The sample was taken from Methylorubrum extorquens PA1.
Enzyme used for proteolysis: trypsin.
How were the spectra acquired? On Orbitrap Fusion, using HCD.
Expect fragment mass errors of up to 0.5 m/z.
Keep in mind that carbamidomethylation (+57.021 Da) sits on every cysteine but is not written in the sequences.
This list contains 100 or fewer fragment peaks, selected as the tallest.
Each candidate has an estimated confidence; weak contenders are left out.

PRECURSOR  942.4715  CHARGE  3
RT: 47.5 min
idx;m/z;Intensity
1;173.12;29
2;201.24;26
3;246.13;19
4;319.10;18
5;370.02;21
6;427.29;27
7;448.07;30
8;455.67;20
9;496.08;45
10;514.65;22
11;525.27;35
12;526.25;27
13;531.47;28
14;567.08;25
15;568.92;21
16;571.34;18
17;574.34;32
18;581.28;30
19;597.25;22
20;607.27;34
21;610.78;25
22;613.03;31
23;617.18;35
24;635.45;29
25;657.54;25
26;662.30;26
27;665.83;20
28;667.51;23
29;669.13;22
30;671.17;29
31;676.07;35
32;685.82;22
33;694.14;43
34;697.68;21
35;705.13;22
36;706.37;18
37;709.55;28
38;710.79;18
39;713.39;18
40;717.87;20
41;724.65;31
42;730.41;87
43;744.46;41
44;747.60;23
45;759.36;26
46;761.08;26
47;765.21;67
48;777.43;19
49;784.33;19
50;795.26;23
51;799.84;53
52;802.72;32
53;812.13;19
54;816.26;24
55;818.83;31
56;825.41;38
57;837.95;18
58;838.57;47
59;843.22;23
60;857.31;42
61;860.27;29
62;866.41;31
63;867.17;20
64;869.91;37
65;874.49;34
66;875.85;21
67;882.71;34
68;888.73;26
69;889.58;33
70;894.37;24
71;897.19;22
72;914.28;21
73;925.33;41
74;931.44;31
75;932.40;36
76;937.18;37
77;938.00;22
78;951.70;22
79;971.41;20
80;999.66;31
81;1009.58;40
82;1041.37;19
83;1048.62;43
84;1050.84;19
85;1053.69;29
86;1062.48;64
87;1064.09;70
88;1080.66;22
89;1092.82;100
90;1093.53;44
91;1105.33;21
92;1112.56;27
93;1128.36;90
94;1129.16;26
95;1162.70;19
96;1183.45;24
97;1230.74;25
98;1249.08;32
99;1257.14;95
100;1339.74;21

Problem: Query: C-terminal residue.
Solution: R, arginine.

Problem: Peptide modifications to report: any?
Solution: The answer is no.

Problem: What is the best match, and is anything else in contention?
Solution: SLIEQAGGKVEPEHCKGMEGLVTEAR
Est. probability: 99%

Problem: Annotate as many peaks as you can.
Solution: 173.12 = a2; 201.24 = b2; 246.13 = y2; 571.34 = b5; 676.07 = y12^2; 744.46 = y13^2; 784.33 = b22^3; 795.26 = y22^3; 818.83 = b15^2; 857.31 = y15^2; 874.49 = y8; 882.71 = b16^2; 971.41 = y17^2; 1041.37 = b19^2; 1062.48 = y10; 1064.09 = y19^2; 1092.82 = y20^2; 1112.56 = b11; 1128.36 = y21^2

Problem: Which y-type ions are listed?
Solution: y2, y8, y10, y12, y13, y15, y17, y19, y20, y21 and y22.